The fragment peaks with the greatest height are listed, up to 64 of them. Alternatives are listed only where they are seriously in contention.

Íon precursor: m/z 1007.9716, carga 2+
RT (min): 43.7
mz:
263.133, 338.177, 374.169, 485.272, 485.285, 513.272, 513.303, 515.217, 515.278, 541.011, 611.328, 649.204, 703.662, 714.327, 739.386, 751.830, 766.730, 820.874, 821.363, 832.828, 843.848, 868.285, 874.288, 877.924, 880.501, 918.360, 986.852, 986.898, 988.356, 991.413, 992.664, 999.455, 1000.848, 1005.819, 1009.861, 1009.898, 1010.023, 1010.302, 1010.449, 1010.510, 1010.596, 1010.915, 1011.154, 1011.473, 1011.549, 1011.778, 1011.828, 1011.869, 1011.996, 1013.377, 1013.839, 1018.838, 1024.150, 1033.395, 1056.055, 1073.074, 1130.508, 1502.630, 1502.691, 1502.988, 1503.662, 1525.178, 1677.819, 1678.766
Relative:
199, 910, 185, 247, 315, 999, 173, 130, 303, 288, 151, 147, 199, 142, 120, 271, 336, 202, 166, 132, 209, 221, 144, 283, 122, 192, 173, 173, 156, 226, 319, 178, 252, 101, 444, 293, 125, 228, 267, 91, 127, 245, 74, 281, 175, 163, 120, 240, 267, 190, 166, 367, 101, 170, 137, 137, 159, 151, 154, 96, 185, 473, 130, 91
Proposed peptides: {"YVIHPEFVSETYPDYR": "45%"}
Labelled peaks: 263.133 [b2], 338.177 [y2], 513.272 [b4], 751.830 [y12^2+], 999.455 [precursor-NH3^2+]

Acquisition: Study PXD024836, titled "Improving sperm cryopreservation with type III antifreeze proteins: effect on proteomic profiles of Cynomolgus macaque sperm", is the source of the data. The sample: organism: Macaca fascicularis; material: sperm. Digested with trypsin. Measurements were performed with timsTOF Pro as the instrument.